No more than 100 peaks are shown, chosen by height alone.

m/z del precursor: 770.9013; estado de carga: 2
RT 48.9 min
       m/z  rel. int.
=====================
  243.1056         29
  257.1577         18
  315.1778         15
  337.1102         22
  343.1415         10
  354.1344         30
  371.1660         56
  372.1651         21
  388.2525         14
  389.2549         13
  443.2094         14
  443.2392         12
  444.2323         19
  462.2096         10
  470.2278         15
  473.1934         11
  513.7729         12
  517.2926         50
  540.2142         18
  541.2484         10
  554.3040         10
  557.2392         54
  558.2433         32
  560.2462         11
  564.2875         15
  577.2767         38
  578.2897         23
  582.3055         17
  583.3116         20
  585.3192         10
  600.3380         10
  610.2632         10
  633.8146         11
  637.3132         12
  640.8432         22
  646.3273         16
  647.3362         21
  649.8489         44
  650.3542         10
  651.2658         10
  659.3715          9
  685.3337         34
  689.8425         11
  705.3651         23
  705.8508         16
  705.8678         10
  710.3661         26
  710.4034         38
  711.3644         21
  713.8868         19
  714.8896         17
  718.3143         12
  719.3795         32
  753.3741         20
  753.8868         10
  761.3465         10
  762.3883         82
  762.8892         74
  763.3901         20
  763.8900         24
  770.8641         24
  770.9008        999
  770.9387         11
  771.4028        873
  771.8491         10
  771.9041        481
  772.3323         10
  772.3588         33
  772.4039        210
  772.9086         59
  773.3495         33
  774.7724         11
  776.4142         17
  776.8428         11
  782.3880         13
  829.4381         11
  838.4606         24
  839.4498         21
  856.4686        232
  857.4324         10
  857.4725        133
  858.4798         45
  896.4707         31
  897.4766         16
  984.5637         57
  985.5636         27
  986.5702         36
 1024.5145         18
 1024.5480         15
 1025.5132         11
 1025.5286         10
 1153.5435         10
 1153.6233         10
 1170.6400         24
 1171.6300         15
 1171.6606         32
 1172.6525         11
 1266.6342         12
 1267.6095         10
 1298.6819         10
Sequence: NQQWKPIEELQK
Confidence: high, 99%
Competing matches: none
PTMs: none | Molecular formula: C69H109N19O21 | Monoisotopic mass: 1539.8045 Da | Cleavage: one end was not made by the enzyme | Order taken from the database: Q11-K12
Annotated peaks: 388.2525: y3 +LQK | 517.2926: y4 +E | 646.3273: y5 +E | 856.4686: y7 +PI | 984.5637: y8 +K | 1170.6400: y9 +W | 1298.6819: y10 +Q | 649.8489: y10++ | 713.8868: y11++ +Q | 243.1056: b2 +NQ | 371.1660: b3 +Q | 557.2392: b4 +W | 685.3337: b5 +K | 782.3880: b6 +P | 1024.5145: b8 +IE | 1153.5435: b9 +E | 577.2767: b9++ | 1266.6342: b10 +L | 633.8146: b10++ | 257.1577: y2-H2O | 838.4606: y7-H2O | 839.4498: y7-NH3 | 1153.6233: y9-NH3 | 640.8432: y10-H2O++ | 705.3651: y11-NH3++ | 354.1344: b3-NH3 | 540.2142: b4-NH3 | 762.3883: parent-NH3++ | 770.9008: parent++ | 315.1778: int(WK) | 443.2392: int(QWK) | 582.3055: int(PIEEL) | 710.3661: int(PIEELQ) | 558.2433: b4 M+1 | 650.3542: y10++ M+1 | 705.8678: y11-NH3++ M+1 | 711.3644: int(PIEELQ) M+1 | 762.8892: parent-NH3++ M+1 | 763.3901: parent-NH3++ M+2 | 763.8900: parent-NH3++ M+3 | 771.4028: parent++ M+1 | 771.9041: parent++ M+2 | 772.4039: parent++ M+3 | 857.4725: y7 M+1 | 858.4798: y7 M+2 | 985.5636: y8 M+1 | 1025.5132: b8 M+1

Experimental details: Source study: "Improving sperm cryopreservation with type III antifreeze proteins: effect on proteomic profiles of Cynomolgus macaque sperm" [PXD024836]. Sample conditions: organism: Macaca fascicularis; material: sperm. Cleaved with trypsin. The experiment used timsTOF Pro as its mass spectrometer.